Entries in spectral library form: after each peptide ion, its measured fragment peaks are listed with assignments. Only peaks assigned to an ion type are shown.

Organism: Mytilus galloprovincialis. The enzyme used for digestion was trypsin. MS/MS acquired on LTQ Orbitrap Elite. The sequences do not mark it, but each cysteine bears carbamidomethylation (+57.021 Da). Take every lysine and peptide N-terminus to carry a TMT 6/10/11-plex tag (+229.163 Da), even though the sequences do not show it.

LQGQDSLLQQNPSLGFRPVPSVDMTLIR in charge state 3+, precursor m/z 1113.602
101.070	9	Imm-Q
158.091	15	y1-NH3
175.117	78	y1
186.086	8	internal QG
201.122	9	internal SL
230.168	100	tag ion
271.174	13	y2-NH3
288.201	10	y2
315.256	40	a1
343.251	53	b1
399.184	13	internal PSVD
401.283	8	y3
471.309	29	b2
484.247	6	internal LQQN
528.329	17	b3
633.369	76	y5
656.385	8	b4
748.394	11	y6
771.416	46	b5
858.443	49	b6
971.526	61	b7
1031.548	33	y9
1084.611	40	b8
1227.668	79	y11
1284.684	11	y23++
Conf.: high, 99%

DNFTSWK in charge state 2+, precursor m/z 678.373
120.080	7	Imm-F
159.092	8	Imm-W
230.170	100	tag ion
345.197	41	b1
376.276	31	y1
431.245	21	a2
442.212	3	b2-NH3
459.240	33	b2
562.355	18	y2
578.314	34	a3
606.308	26	b3
631.376	3	y3-H2O
649.389	21	y3
689.341	5	b4-H2O
707.356	20	b4
750.435	18	y4
766.394	10	a5
776.380	9	b5-H2O
794.389	14	b5
897.495	8	y5
1355.734	18	parent
Conf.: high, 99%

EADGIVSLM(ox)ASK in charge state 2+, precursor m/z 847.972
230.170	100	tag ion
331.217	17	a1
359.212	21	b1
376.274	20	y1
402.253	4	a2
430.249	11	b2
463.307	15	y2
517.278	5	a3
517.315	3	y3-NH3
534.344	16	y3
545.276	41	b3
602.296	36	b4
617.380	15	y4-CH4SO
687.385	40	a5
715.380	41	b5
730.465	9	y5-CH4SO
786.453	9	a6
814.448	25	b6
817.495	20	y6-CH4SO
873.486	7	a7
883.471	7	b7-H2O
901.479	18	b7
916.562	14	y7-CH4SO
986.566	8	a8
1014.559	6	b8
1086.668	7	y9-CH4SO
1097.597	10	b9-CH4SO
Conf.: high, 99%

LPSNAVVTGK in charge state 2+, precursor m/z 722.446
230.169	100	tag ion
273.117	3	internal SNA
281.122	3	internal PSN-H2O
299.133	10	internal PSN
315.257	33	a1
343.252	28	b1
370.169	19	internal PSNA
372.185	1	internal SNAV
376.273	5	y1
433.294	12	y2
440.304	1	b2
469.237	9	internal PSNAV
499.339	1	a3
527.335	2	b3
534.341	21	y3
568.305	2	internal PSNAVV
613.381	2	a4
633.409	20	y4
641.378	6	b4
684.418	3	a5
712.414	9	b5
732.477	7	y5
783.488	3	a6
803.512	6	y6
811.482	8	b6
910.550	2	b7
917.553	3	y7
1004.589	3	y8
1011.590	2	b8
1101.639	18	y9
1443.884	4	parent
Conf.: high, 99%